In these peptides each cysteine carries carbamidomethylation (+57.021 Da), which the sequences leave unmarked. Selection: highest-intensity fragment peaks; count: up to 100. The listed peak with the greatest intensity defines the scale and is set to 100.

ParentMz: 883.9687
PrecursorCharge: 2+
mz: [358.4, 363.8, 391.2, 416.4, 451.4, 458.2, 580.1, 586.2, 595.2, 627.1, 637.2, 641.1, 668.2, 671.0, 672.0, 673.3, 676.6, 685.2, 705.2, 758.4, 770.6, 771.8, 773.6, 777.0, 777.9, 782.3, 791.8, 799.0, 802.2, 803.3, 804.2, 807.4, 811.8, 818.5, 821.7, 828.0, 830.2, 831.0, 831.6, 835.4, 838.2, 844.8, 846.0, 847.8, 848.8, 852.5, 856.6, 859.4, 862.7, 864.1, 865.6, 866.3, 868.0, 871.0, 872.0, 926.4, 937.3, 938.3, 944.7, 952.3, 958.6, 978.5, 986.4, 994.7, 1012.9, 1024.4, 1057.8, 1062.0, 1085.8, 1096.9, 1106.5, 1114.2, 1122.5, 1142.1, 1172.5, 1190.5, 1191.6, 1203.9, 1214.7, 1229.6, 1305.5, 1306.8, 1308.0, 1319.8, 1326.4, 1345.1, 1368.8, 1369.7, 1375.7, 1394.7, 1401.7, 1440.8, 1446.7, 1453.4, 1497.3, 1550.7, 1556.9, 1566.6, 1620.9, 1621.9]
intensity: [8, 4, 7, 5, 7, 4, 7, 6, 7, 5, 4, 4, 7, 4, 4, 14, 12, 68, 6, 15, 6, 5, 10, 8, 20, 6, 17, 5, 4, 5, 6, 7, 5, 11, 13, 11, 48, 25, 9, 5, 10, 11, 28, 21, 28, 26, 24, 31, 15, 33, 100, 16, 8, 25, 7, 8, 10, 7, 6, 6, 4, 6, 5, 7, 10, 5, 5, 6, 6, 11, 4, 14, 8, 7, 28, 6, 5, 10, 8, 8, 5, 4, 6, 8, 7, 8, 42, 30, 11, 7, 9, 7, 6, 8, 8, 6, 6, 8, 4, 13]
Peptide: VLGEPVDNLGPVQNSTK [99%]
Chemical formula: C76H127N21O27
Monoisotopic mass: 1765.9210 Da
Precursor error: +1.0 ppm
Backbone bonds with an ion: 7 of 16
Observed mass: 1765.923 Da
Cleavage: one end was not made by the enzyme
Order not fixed by the main ion series: V1-L2, G3-E4, P5-V6, D7-L9, P11-V12, Q13-T16
Assignments: b6 at 595.2; y13^2+ at 685.2; y7 at 773.6; y15^2+ at 777.9; b8-NH3 at 807.4; y8 at 830.2; y8 isotope at 831.0; y9-NH3 at 926.4; b9 at 937.3; b9 isotope at 938.3; b10 at 994.7; y11 at 1172.5; b12 at 1190.5; b12 isotope at 1191.6; y13 at 1368.8; y13 isotope at 1369.7; b16 at 1620.9

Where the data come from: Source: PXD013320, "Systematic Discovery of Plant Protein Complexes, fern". The sample material stems from Ceratopteris richardii. Sample conditions: run type: fraction series; material: frond extract; extract: native extract, size exclusion chromatography. The protease used was trypsin. Which instrument? Orbitrap Fusion. Fragments were measured at unit resolution, so match them within 0.5 m/z.